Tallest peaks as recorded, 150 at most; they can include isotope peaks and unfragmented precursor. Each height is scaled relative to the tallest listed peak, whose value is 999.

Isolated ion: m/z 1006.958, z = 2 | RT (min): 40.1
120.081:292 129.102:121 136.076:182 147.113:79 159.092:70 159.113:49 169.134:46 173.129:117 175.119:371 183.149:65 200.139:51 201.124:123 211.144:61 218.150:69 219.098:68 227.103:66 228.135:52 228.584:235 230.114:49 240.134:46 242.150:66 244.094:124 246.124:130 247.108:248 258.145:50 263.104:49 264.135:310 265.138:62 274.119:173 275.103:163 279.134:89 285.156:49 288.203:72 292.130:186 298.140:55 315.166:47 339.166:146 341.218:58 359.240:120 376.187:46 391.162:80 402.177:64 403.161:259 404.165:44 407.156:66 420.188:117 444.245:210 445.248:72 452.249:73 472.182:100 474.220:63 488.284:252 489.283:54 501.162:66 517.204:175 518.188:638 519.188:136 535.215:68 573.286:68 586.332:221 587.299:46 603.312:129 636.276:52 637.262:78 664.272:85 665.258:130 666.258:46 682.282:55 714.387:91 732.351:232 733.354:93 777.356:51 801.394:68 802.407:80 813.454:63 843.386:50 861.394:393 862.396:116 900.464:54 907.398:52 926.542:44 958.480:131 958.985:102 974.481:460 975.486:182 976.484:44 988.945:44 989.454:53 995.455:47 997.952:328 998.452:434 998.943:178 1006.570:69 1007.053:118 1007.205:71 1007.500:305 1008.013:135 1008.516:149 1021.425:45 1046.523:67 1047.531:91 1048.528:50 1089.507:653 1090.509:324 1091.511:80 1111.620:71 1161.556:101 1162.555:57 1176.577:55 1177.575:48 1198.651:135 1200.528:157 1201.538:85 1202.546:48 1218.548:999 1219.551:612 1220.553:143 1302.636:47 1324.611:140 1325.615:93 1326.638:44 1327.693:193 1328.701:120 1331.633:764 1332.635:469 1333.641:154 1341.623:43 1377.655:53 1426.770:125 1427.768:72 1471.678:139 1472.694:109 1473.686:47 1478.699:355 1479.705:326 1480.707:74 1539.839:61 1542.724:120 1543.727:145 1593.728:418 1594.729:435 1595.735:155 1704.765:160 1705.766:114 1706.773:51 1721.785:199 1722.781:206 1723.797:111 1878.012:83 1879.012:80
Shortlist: {"QYQDFLEDLEEDEAIR": "99%"}
Formula: C87H129N21O34
Theoretical neutral mass: 2011.9011 Da
Matched intensity: 65%
Backbone bonds with an ion: 14 of 15
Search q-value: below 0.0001
Source protein: 60S ribosomal export protein NMD3 (NMD3, Q96D46)
Protein positions: 438-453
Identified fragments: {"1218.548": "y(10)", "1331.633": "y(11)", "1089.507": "y(9)", "518.188": "b(4)-NH3", "1219.551": "y(10) iso1", "1332.635": "y(11) iso1", "974.481": "y(8)", "1594.729": "y(13) iso1", "998.452": "precursor-H2O++ iso1", "1593.728": "y(13)", "861.394": "y(7)", "175.119": "y(1)", "1478.699": "y(12)", "997.952": "precursor-H2O++", "1479.705": "y(12) iso1", "1090.509": "y(9) iso1", "264.135": "a(2)", "120.081": "immonium F", "403.161": "b(3)-NH3", "488.284": "y(4)", "732.351": "y(6)", "1722.781": "y(14) iso1", "1721.785": "y(14)", "292.130": "b(2)", "136.076": "immonium Y", "975.486": "y(8) iso1", "517.204": "b(4)-H2O", "274.119": "b(2)-H2O", "275.103": "b(2)-NH3", "1704.765": "y(14)-NH3", "1200.528": "y(10)-H2O", "1595.735": "y(13) iso2", "1333.641": "y(11) iso2", "1220.553": "y(10) iso2", "519.188": "b(4)-NH3 iso1", "665.258": "b(5)-NH3", "603.312": "y(5)", "244.094": "int(QD)", "359.240": "y(3)", "420.188": "b(3)", "862.396": "y(7) iso1", "1705.766": "y(14)-NH3 iso1", "1723.797": "y(14) iso2", "733.354": "y(6) iso1", "1201.538": "y(10)-H2O iso1", "664.272": "b(5)-H2O", "1091.511": "y(9) iso2", "391.162": "int(QDF)", "1480.707": "y(12) iso2", "288.203": "y(2)", "535.215": "b(4)", "407.156": "int(YQD)", "402.177": "b(3)-H2O", "265.138": "a(2) iso1", "682.282": "b(5)", "489.283": "y(4) iso1", "1706.773": "y(14)-NH3 iso2", "777.356": "b(6)-H2O", "843.386": "y(7)-H2O", "263.104": "int(DF)", "1202.546": "y(10)-H2O iso2", "376.187": "int(DFL)", "666.258": "b(5)-NH3 iso1", "1021.425": "b(8)-H2O", "404.165": "b(3)-NH3 iso1", "976.484": "y(8) iso2"}
Probably mixed in: SLEPLPSSGPDFGGLGEEAEFVEVEPEAK/3 at m/z 1006.15, with y(1) 147.113, b(2) 201.124, y(2) 218.150, y(4) 444.245, y(5) 573.286, y(7) 801.394, y(8) 900.464, y(9) 1047.531, y(10) 1176.577, b(14) 1341.623

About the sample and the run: organism=Homo sapiens. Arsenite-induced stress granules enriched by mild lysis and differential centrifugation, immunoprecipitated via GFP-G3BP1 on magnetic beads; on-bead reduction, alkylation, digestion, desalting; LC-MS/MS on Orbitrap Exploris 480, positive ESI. Sample conditions: material: stress granule immunoprecipitate; genotype: FUS wild type; treatment: anti-GFP pull-down (GFP-G3BP1); stress: sodium arsenite 0.5 mM. Peptides were generated by digestion with trypsin. MS instrument: Orbitrap Exploris 480 | fragmentation: HCD.